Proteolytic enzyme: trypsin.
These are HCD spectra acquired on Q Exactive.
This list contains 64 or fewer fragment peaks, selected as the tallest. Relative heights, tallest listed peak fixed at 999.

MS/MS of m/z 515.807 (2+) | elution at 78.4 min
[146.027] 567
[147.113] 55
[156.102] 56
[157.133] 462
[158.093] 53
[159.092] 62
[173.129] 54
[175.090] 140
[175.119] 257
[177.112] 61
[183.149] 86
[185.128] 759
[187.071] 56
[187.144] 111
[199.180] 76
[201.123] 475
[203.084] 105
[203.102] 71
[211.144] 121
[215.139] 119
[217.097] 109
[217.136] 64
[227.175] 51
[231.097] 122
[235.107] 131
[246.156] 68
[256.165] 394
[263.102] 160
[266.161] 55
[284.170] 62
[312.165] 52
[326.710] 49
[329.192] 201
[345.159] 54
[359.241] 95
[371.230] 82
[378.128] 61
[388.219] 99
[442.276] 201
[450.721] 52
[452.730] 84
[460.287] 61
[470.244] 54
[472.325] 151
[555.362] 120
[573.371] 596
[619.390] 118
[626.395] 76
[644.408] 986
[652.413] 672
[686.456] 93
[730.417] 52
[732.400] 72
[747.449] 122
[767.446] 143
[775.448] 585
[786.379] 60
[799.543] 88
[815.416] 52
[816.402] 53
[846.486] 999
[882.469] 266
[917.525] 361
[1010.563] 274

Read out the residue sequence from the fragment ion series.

For precursor m/z 515.807 and charge 2+: neutral mass 1029.599 Da.

y fragments, read from the C-terminus, starting with one water and one proton (19.018):
y1 175.119: +156.101 = R
y2 246.156: +71.037 = A
y3 359.241: +113.085 = L/I
y4 472.325: +113.084 = L/I
y5 573.371: +101.046 = T
y6 644.408: +71.037 = A
y7 775.448: +131.040 = M
y8 846.486: +71.038 = A
y9 917.525: +71.039 = A
MH+ minus the last y ion: 113.08 = L/I

b ions: N-terminus first, starting mass one proton (1.007):
b2 185.128: +184.121 = possibly A + L/I
b3 256.165: +71.037 = A

Answer: the peptide is LAAMATLLAR, with calculated mass 1029.600 Da. The ladders do not distinguish L from I.

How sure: secure, 99%
Peak labels:
m/z 175.119: y1
m/z 246.156: y2
m/z 359.241: y3
m/z 472.325: y4
m/z 573.371: y5
m/z 644.408: y6
m/z 775.448: y7
m/z 846.486: y8
m/z 917.525: y9
m/z 185.128: b2
m/z 256.165: b3
m/z 158.093: y1-NH3
m/z 555.362: y5-H2O
m/z 626.395: y6-H2O
m/z 767.446: b8-H2O
m/z 157.133: a2
m/z 175.090: int AM-CO
m/z 187.144: int TL-CO
m/z 199.180: int LL-CO
m/z 203.084: int AM
m/z 215.139: int TL
m/z 227.175: int LL
m/z 345.159: int AAMA